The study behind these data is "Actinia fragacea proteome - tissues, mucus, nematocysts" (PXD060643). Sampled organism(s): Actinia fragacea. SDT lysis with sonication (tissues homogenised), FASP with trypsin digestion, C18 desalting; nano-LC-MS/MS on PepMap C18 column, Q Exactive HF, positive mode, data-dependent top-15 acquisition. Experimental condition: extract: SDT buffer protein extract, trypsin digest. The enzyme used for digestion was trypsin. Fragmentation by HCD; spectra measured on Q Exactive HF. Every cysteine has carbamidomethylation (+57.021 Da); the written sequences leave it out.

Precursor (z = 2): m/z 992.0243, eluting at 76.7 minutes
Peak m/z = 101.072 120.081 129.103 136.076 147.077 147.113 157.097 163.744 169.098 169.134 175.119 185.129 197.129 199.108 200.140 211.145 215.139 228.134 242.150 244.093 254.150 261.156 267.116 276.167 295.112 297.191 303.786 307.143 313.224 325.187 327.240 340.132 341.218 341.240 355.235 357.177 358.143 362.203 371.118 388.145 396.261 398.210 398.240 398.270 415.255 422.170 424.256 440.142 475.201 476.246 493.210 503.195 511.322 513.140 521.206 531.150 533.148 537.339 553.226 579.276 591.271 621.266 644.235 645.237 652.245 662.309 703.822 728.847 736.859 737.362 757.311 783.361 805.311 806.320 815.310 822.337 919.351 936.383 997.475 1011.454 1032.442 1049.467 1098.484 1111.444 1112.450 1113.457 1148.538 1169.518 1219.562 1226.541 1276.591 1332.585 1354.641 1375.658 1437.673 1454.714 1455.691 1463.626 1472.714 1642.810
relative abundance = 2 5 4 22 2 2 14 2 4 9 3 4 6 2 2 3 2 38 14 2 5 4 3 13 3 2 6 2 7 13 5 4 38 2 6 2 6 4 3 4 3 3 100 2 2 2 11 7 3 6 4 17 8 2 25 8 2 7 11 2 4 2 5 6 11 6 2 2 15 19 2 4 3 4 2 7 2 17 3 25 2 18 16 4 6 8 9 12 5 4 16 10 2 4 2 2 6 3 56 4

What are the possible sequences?
(+43.01)-IALGLPVGAVINCADNTGGK - probable, 90%

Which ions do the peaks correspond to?
  147.113 y1 +K
  261.156 y3 +GG
  362.203 y4 +T
  476.246 y5 +N
  591.271 y6 +D
  662.309 y7 +A
  822.337 y8 +C
  936.383 y9 +N
  1049.467 y10 +I
  1148.538 y11 +V
  1219.562 y12 +A
  1276.591 y13 +G
  1375.658 y14 +V
  1472.714 y15 +P
  736.859 y15++
  1642.810 y17 +GL
  157.097 b1 +(+43.01)-I
  228.134 b2 +A
  341.218 b3 +L
  398.240 b4 +G
  511.322 b5 +L
  805.311 y8-NH3
  919.351 y9-NH3
  1032.442 y10-NH3
  1454.714 y15-H2O
  1455.691 y15-NH3
  129.103 a1
  200.140 a2
  313.224 a3
  169.134 PV-CO internal
  185.129 AL internal
  197.129 PV internal
  211.145 LP internal
  242.150 ALG internal
  254.150 PVG internal
  325.187 PVGA internal
  355.235 ALGL internal
  388.145 DNTG internal
  424.256 PVGAV internal
  537.339 PVGAVI internal
  737.362 y15++ isotope

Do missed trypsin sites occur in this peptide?
No.